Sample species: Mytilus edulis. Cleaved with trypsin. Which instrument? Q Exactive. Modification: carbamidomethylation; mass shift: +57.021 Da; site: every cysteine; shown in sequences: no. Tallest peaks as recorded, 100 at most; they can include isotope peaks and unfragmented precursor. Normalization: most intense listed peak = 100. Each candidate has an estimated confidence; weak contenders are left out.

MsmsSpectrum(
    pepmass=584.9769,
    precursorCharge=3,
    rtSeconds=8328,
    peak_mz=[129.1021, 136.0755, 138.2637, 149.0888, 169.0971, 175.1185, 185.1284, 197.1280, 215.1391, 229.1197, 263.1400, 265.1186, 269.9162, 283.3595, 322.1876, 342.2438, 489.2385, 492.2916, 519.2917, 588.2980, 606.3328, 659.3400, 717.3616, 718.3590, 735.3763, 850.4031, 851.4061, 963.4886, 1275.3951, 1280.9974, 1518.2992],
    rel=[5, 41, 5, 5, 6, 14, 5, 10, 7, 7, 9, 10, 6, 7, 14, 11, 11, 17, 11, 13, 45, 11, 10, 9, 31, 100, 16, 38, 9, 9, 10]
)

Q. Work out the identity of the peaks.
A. 175.1185 -> y1 +R, 322.1876 -> y2 +F, 492.2916 -> y4 +GI, 606.3328 -> y5 +N, 735.3763 -> y6 +E, 850.4031 -> y7 +D, 963.4886 -> y8 +I, 717.3616 -> y6-H2O, 489.2385 -> b4-H2O, 588.2980 -> b5-H2O, 659.3400 -> b6-H2O, 215.1391 -> a2, 185.1284 -> AI internal, 229.1197 -> ID internal, 263.1400 -> YV internal, 265.1186 -> TY internal, 136.0755 -> Imm-Y, 718.3590 -> y6-H2O isotope, 851.4061 -> y7 isotope

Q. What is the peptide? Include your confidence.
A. ELTYVAIIDENGIFR
Conf.: almost certain, 99%